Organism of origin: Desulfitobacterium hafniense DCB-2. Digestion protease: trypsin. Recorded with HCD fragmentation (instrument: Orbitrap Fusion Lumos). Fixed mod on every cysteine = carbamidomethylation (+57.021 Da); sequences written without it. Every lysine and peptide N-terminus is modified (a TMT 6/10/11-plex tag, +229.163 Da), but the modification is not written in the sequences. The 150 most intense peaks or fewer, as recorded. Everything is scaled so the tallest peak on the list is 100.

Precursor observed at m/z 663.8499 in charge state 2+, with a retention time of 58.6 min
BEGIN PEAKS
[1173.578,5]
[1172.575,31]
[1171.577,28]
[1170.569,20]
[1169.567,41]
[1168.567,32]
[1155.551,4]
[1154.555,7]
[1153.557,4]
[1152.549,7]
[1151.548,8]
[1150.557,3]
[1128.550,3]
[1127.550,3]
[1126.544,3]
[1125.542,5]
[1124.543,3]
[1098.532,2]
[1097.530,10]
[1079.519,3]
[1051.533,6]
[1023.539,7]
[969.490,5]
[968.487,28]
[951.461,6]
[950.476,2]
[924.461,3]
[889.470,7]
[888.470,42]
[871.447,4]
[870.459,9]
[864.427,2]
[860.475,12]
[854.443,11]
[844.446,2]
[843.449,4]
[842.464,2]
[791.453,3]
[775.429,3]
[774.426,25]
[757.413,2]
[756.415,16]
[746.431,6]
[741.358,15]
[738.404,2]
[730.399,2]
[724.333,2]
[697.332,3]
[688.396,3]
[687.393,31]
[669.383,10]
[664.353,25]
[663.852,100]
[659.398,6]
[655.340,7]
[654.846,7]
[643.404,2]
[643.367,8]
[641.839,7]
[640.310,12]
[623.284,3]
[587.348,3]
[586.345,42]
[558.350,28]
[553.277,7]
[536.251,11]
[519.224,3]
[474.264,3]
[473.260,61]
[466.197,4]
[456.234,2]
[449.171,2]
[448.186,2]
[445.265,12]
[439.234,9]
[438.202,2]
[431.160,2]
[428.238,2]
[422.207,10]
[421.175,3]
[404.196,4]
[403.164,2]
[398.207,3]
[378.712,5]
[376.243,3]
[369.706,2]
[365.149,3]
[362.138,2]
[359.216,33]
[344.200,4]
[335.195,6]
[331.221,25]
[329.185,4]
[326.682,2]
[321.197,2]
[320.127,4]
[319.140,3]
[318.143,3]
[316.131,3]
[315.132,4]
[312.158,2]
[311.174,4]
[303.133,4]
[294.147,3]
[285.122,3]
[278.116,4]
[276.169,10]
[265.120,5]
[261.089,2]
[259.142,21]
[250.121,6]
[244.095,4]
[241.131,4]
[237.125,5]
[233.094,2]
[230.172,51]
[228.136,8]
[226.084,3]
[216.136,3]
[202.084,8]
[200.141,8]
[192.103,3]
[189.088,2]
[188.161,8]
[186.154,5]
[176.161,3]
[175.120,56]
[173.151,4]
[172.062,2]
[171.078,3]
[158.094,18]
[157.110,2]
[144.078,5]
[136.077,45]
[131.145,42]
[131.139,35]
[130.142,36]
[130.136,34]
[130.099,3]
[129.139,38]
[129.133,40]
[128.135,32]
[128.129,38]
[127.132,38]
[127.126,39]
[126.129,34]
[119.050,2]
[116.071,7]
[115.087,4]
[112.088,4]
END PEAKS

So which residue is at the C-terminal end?
Arginine (R)

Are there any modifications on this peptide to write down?
The answer is no.

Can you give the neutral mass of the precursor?
By the relation M = (m/z − 1.00728) × 2, M is 1325.685 Da.

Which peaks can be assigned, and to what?
175.120: y1, 276.169: y2, 439.234: y3, 553.277: y4, 640.310: y5, 741.358: y6, 854.443: y7, 968.487: y8, 359.216: b1, 473.260: b2, 586.345: b3, 687.393: b4, 774.426: b5, 888.470: b6, 1051.533: b7, 157.110: y1-H2O, 158.094: y1-NH3, 259.142: y2-NH3, 422.207: y3-NH3, 536.251: y4-NH3, 623.284: y5-NH3, 724.333: y6-NH3, 950.476: y8-H2O, 951.461: y8-NH3, 456.234: b2-NH3, 669.383: b4-H2O, 756.415: b5-H2O, 870.459: b6-H2O, 871.447: b6-NH3, 331.221: a1, 445.265: a2, 558.350: a3, 659.398: a4, 746.431: a5, 860.475: a6, 1023.539: a7, 654.846: precursor-H2O(2+), 655.340: precursor-NH3(2+), 663.852: precursor(2+), 171.078: int. TS-H2O, 189.088: int. TS, 200.141: int. NL-CO, 202.084: int. SN, 228.136: int. NL, 237.125: int. YT-CO, 250.121: int. NY-CO, 265.120: int. YT, 278.116: int. NY, 285.122: int. TSN-H2O, 303.133: int. TSN, 311.174: int. NLT-H2O, 329.185: int. NLT, 365.149: int. SNY, 466.197: int. TSNY, 112.088: immonium R-NH3, 136.077: immonium Y, 230.172: cleaved tag, 126.129: reporter, 127.126: reporter, 127.132: reporter, 128.129: reporter, 128.135: reporter, 129.133: reporter, 129.139: reporter, 130.136: reporter, 130.142: reporter, 131.139: reporter, 131.145: reporter, 474.264: b2 13C, 587.348: b3 13C, 664.353: precursor(2+) 13C, 688.396: b4 13C, 757.413: b5-H2O 13C, 775.429: b5 13C, 889.470: b6 13C, 969.490: y8 13C

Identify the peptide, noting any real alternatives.
1) ENLTSNYTR: almost certain, 99%

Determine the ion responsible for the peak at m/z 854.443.
The ion at m/z 854.443 is y7, corresponding to the last 7 residues (LTSNYTR), charge 1+.

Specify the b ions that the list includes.
b1, b2, b3, b4, b5, b6 and b7.

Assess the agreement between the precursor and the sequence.
Calc. m/z 663.8462, error +5.6 ppm.

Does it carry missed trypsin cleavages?
It has none.